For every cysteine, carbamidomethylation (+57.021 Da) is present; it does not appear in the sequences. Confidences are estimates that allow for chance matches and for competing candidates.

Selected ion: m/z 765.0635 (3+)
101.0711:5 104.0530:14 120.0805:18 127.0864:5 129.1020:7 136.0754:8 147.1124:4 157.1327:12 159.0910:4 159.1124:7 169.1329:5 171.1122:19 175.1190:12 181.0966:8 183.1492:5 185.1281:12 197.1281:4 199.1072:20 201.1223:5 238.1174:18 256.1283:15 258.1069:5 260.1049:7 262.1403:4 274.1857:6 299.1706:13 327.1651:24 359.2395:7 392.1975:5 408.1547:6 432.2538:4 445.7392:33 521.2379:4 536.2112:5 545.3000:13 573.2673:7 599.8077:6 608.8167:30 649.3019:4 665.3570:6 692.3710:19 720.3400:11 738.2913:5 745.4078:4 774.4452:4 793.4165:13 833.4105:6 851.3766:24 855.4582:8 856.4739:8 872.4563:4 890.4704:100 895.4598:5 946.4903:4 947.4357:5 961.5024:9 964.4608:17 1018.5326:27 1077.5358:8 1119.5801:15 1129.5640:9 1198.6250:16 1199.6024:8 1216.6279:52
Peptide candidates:
- LAMQEFMILPTGAPTFGEALR (0.99)
Modifications: none | Molecular formula: C104H165N25O29S2 | Calculated mass: 2292.1646 Da | Precursor error: +1.8 ppm | Explained intensity: 81% | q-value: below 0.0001
Ions assigned:
101.0711  imm(Q)
104.0530  imm(M)
120.0805  imm(F)
157.1327  a2
171.1122  int PT-CO
175.1190  y1
181.0966  int PT-H2O
185.1281  b2
199.1072  int PT
238.1174  int PTG-H2O
256.1283  int PTG
258.1069  int QE
260.1049  int MQ
327.1651  int PTGA
359.2395  y3
392.1975  int FMI
408.1547  int EFM
445.7392  y8++
521.2379  int EFMI
545.3000  y5
573.2673  b5
599.8077  y12-H2O++
608.8167  y12++
665.3570  y13++
692.3710  y6
720.3400  b6
793.4165  y7
851.3766  b7
872.4563  y8-H2O
890.4704  y8
947.4357  b8-NH3
961.5024  y9
964.4608  b8
1018.5326  y10
1077.5358  b9
1119.5801  y11
1198.6250  y12-H2O
1199.6024  y12-NH3
1216.6279  y12

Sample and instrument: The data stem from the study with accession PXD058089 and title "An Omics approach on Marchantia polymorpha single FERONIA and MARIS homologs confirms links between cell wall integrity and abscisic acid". Organism of origin: Marchantia polymorpha. Sample details: run type: fraction series; material: thallus with rhizoids; pooled conditions: Tak-1, Tak-2, Mpfer-1, Mpmri-1; extract: strong cation exchange fractionation; fraction: SCX fraction 8. Peptides were generated by digestion with trypsin. The mass spectrometer used was Q Exactive Plus, with HCD as the fragmentation method.